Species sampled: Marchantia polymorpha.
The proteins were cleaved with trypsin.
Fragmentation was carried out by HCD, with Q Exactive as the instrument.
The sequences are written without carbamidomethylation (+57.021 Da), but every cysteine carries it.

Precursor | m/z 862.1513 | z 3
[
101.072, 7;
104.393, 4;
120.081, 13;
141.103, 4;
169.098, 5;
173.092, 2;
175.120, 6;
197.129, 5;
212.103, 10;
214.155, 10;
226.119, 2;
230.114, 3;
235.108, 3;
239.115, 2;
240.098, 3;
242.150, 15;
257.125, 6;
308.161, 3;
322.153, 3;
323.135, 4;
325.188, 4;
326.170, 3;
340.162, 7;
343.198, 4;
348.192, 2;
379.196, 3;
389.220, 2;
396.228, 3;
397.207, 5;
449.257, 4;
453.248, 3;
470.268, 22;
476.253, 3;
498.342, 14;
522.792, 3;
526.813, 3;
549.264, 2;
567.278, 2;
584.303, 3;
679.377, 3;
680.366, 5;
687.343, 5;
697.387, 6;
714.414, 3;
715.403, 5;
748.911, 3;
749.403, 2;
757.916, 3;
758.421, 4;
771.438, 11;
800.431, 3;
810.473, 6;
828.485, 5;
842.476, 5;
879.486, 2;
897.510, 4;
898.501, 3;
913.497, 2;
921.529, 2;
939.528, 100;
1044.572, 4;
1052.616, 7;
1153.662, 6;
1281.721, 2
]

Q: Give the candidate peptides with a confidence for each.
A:
  QLTASTLISFLQQTLPAGSEPLLR (99%)

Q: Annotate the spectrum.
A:
| m/z | ion |
|---|---|
| 101.072 | a1 |
| 120.081 | Imm-F |
| 141.103 | internal PA-CO |
| 169.098 | internal PA |
| 173.092 | internal TA |
| 175.120 | y1 |
| 212.103 | internal QT-H2O |
| 214.155 | a2 |
| 226.119 | internal PAG |
| 230.114 | internal QT |
| 235.108 | internal SF |
| 242.150 | b2 |
| 257.125 | internal QQ |
| 325.188 | b3-H2O |
| 326.170 | b3-NH3 |
| 343.198 | b3 |
| 348.192 | internal ISF |
| 389.220 | internal FLQ |
| 396.228 | b4-H2O |
| 397.207 | b4-NH3 |
| 470.268 | y9²⁺ |
| 476.253 | internal SFLQ |
| 498.342 | y4 |
| 526.813 | y10²⁺ |
| 584.303 | b6-H2O |
| 697.387 | b7-H2O |
| 714.414 | y6 |
| 715.403 | b7 |
| 771.438 | y7 |
| 810.473 | b8-H2O |
| 828.485 | b8 |
| 842.476 | y8 |
| 897.510 | b9-H2O |
| 939.528 | y9 |
| 1044.572 | b10-H2O |
| 1052.616 | y10 |
| 1153.662 | y11 |
| 1281.721 | y12 |

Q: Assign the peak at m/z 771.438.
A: The ion observed at m/z 771.438 is y7. It represents the last 7 residues (GSEPLLR), charge 1+.

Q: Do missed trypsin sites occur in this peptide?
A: It has none.

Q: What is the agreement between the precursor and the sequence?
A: The calculated value is m/z 862.1497, and the resulting error is +1.9 ppm.

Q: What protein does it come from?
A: PCI domain-containing protein (AXG93_4170s1120, A0A176VMY3), residues 478 to 501.